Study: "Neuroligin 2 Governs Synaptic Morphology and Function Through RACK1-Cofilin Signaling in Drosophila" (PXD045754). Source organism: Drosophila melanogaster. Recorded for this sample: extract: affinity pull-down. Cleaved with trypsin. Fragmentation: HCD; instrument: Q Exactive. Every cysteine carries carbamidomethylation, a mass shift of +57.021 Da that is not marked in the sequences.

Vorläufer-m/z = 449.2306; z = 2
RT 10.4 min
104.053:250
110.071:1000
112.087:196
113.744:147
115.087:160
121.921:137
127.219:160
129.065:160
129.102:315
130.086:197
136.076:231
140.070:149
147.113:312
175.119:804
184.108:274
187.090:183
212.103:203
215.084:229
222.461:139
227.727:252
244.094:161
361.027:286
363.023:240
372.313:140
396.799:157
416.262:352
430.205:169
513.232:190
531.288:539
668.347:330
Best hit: QTHDQIR
Confidence: probable
Lower-ranked matches: none found
Modifications: none
Formula: C36H60N14O13
Calculated monoisotopic mass: 896.4464 Da
Error: +0.2 ppm
Explained intensity: 44%
Bonds covered: 4 of 6
Organism: Drosophila melanogaster
Order not fixed by the main ion series: Q1-T2, Q5-I6
Annotation: 110.071 -> H immonium, 175.119 -> y1, 531.288 -> y4, 416.262 -> y3, 668.347 -> y5, 212.103 -> b2-H2O, 112.087 -> R-NH3 immonium, 244.094 -> internal DQ